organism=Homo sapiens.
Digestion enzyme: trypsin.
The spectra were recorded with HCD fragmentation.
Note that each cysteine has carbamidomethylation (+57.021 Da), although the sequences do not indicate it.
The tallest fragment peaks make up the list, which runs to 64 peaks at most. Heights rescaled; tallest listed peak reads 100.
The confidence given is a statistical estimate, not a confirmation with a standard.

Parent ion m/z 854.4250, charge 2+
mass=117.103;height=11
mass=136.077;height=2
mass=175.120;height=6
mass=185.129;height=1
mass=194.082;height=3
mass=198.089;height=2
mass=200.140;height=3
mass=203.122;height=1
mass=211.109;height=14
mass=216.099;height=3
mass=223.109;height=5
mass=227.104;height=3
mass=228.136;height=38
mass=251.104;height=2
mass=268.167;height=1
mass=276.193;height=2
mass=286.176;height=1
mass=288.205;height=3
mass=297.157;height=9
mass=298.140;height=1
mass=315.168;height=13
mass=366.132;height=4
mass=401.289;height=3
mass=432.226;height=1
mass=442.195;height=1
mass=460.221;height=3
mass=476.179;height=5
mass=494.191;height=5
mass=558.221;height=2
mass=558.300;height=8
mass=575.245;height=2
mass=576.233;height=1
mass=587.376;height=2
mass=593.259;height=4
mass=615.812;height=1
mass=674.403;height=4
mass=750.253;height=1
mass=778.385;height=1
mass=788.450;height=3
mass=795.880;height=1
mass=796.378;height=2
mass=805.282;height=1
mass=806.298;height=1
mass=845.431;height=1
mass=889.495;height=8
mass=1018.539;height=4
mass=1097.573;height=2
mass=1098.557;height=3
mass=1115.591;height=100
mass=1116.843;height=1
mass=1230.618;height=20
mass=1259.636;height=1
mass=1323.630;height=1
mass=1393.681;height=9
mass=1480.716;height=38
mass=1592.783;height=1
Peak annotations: [(175.12, "y1"), (288.21, "y2"), (401.29, "y3"), (674.40, "y5"), (788.45, "y6"), (889.50, "y7"), (1018.54, "y8"), (1115.59, "y9"), (558.30, "y9^2+"), (1230.62, "y10"), (615.81, "y10^2+"), (1393.68, "y11"), (1480.72, "y12"), (228.14, "b2"), (315.17, "b3"), (593.26, "b5"), (1097.57, "y9-H2O"), (1098.56, "y9-NH3"), (795.88, "y13-H2O^2+"), (796.38, "y13-NH3^2+"), (211.11, "b2-NH3"), (297.16, "b3-H2O"), (298.14, "b3-NH3"), (460.22, "b4-H2O"), (575.25, "b5-H2O"), (576.23, "b5-NH3"), (200.14, "a2"), (198.09, "internal-QS-H2O"), (216.10, "internal-QS"), (223.11, "internal-SY-CO"), (227.10, "internal-PE"), (251.10, "internal-SY"), (366.13, "internal-SYD"), (442.20, "internal-PETN"), (494.19, "internal-QSYD"), (136.08, "imm(Y)")]
Potential peptides:
1) VQSYDPETNSWLLR (confidence 99%)
Intensity explained: 89%; Protein: Kelch-like protein 24 (KLHL24, Q6TFL4); Species: Homo sapiens; Observed mass: 1706.835 Da; Order not shown by the fragments: V1-Q2, S10-W11